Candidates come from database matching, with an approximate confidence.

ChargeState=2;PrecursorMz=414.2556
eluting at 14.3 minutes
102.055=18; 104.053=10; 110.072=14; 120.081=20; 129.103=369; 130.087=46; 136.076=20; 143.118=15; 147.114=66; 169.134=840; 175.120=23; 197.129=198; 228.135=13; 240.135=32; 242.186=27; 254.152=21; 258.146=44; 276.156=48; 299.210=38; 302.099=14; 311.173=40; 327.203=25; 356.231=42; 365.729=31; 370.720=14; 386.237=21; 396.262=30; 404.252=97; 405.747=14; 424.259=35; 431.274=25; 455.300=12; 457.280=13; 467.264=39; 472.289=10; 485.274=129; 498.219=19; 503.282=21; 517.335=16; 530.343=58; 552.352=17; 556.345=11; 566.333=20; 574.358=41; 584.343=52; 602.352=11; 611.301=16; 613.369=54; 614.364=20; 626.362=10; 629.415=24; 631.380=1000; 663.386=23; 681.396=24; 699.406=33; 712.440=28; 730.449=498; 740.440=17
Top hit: PVGGIKEK (confidence 99%)
Mods: none | Formula: C37H66N10O11 | Calculated monoisotopic mass: 826.4913 Da | Bond coverage: 7 of 7 | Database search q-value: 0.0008 | Measured neutral mass: 826.497 Da | Peptide ends: one end was not made by the enzyme | Order not shown by the fragments: none
Interpreted peaks: {"102.055": "E immonium", "129.103": "y1-H2O", "130.087": "y1-NH3", "147.114": "y1", "169.134": "a2", "197.129": "b2", "228.135": "internal GGI", "242.186": "internal IK", "254.152": "b3", "258.146": "y2-H2O", "276.156": "y2", "299.210": "internal GIK", "311.173": "b4", "327.203": "internal VGGI", "356.231": "internal GGIK", "365.729": "y7^2", "386.237": "y3-H2O", "396.262": "a5", "404.252": "y3", "424.259": "b5", "517.335": "y4", "552.352": "b6", "556.345": "y5-H2O", "574.358": "y5", "613.369": "y6-H2O", "631.380": "y6", "663.386": "b7-H2O", "681.396": "b7", "712.440": "y7-H2O", "730.449": "y7"}

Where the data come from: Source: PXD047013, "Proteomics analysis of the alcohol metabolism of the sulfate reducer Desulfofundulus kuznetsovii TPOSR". This sample is of Desulfofundulus sp. TPOSR origin. Recorded for this sample: strain: TPOSR (DSM 110707); genome: GCF_011393055.1; material: cells; treatment: lactate (20 mM) as electron donor; time: mid-exponential phase. Digestion was done with trypsin. Mass spectrometer: Orbitrap Exploris 480. Fragmentation method: HCD.